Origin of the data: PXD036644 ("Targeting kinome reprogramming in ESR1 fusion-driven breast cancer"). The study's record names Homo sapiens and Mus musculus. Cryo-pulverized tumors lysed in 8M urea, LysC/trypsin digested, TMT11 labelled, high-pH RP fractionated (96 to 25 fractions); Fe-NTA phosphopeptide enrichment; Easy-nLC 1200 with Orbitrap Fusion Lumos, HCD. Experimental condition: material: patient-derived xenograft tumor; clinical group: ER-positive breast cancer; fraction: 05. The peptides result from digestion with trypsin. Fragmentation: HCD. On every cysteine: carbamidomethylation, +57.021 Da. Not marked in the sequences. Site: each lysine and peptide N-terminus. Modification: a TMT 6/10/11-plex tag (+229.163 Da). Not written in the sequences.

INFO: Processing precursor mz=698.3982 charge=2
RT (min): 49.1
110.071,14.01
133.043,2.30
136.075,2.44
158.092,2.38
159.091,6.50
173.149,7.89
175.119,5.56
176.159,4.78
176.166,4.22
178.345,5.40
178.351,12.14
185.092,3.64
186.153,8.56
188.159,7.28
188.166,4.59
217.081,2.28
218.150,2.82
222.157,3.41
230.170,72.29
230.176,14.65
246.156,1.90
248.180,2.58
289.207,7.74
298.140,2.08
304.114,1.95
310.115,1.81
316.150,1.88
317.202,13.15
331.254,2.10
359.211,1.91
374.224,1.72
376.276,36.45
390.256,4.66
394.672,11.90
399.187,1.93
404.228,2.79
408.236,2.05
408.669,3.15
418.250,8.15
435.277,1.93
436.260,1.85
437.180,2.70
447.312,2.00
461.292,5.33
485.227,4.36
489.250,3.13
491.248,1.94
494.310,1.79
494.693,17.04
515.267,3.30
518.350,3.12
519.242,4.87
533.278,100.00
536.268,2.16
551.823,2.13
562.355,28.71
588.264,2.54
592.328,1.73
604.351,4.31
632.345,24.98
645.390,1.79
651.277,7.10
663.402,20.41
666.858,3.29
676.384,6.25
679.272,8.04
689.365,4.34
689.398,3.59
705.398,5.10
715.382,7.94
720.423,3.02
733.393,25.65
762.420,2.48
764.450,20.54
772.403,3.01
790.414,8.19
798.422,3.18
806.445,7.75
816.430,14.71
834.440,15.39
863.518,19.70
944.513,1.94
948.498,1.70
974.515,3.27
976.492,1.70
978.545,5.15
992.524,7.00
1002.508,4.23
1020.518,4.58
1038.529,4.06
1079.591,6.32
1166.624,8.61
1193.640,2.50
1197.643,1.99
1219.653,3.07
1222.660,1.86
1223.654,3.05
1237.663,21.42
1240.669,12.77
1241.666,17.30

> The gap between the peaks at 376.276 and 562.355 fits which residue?
A gap of 186.079 fits tryptophan (W), residue mass 186.079.

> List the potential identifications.
  STDVTTWK	99%

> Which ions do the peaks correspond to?
159.091,immonium W
217.081,TD internal
230.170,whole tag
289.207,a1+
298.140,TDV-H2O internal
316.150,TDV internal
317.202,b1+
376.276,y1+
390.256,a2+
418.250,b2+
515.267,b3-H2O+
533.278,b3+
562.355,y2+
604.351,a4+
632.345,b4+
645.390,y3-H2O+
663.402,y3+
689.398,precursor-H2O++
705.398,a5+
715.382,b5-H2O+
733.393,b5+
764.450,y4+
806.445,a6+
816.430,b6-H2O+
834.440,b6+
863.518,y5+
978.545,y6+
992.524,a7+
1002.508,b7-H2O+
1020.518,b7+
1079.591,y7+